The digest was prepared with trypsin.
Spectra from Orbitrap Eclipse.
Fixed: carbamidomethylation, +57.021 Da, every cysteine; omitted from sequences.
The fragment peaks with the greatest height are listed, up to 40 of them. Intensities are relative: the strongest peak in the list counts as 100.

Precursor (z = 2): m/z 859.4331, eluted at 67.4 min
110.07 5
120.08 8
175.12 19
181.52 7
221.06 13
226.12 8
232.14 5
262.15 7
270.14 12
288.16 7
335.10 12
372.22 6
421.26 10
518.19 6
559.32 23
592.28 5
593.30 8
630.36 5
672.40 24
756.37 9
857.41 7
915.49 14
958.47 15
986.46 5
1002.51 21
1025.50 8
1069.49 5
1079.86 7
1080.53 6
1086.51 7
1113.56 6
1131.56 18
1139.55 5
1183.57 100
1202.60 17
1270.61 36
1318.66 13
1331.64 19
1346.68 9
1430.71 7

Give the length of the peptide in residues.
Length: 17 residues.

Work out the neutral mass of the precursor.
Multiplying (m/z − 1.00728) by 2 gives a neutral mass of 1716.852 Da.

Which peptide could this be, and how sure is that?
1. SSIVEAESGADIPSISR [near certain]

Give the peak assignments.
y1	175.12
y2	262.15
b3-H2O	270.14
b3	288.16
y5	559.32
y6	672.40
y9	915.49
y10	1002.51
y11-H2O	1113.56
y11	1131.56
y12	1202.60
y13	1331.64
y14	1430.71

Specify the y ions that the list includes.
y1, y2, y5, y6, y9, y10, y11, y12, y13 and y14.

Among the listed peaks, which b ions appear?
b3.

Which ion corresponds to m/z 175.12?
m/z 175.12 = y1; the last residue (R), charge 1+.

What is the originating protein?
Replication factor-a protein 1 (Rpa1) subfamily protein (TGME49_236080, S8G4V7), residues 548 to 564.